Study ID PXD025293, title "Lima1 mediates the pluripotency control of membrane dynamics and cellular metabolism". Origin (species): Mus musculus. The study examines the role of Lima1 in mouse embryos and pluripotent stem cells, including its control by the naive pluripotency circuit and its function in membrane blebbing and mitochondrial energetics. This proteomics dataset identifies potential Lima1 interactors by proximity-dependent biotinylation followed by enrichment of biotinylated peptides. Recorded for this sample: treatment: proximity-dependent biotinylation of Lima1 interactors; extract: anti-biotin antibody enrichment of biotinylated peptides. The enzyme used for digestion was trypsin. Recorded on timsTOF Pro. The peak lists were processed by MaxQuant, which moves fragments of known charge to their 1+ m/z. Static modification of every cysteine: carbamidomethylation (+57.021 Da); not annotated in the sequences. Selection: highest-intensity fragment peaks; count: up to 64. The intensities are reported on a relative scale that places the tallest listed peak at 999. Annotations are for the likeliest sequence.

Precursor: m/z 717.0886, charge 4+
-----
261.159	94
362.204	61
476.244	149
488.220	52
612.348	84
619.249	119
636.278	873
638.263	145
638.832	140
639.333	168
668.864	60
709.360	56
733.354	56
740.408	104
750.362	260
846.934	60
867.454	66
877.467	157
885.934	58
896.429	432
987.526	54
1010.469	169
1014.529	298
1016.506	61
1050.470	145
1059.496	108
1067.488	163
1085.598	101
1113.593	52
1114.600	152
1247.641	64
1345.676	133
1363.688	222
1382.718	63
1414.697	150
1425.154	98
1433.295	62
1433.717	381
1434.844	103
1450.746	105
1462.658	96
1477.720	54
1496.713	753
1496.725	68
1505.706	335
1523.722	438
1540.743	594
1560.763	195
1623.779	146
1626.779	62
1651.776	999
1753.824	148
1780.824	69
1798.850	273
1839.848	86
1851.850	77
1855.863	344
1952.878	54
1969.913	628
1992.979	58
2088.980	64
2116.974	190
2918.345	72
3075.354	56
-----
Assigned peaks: 476.24 y4, 636.28 y5, 896.43 y7, 1010.47 y8, 1067.49 y9, 261.16 b2, 362.20 b3, 612.35 b5, 740.41 b6, 877.47 b7, 1014.53 b8, 1113.59 b9, 638.83 b10^2+, 1363.69 b11, 1523.72 b12, 1651.78 b13, 1798.85 b14, 1855.86 b15, 1969.91 b16, 2116.97 b17, 619.25 y5-NH3, 1050.47 y9-NH3, 1345.68 b11-H2O, 1505.71 b12-H2O, 1780.82 b14-H2O, 1952.88 b16-NH3, 1085.60 a9, 1623.78 a13, 2088.98 a17, 639.33 b10^2+ isotope
Interpretation: FLTHIQHHVYSCQFGNFLCNSQK, 99%
Elemental formula: C128H185N37O35S2; Precursor mass error: -0.8 ppm; Intensity explained: 61%; Cleavages seen: 17 of 22; Protein match: Phosphatidylinositol-3-phosphate phosphatase MTMR7 (Mtmr7, Q9Z2C9); Protein positions: 423-445; Protein's organism: Mus musculus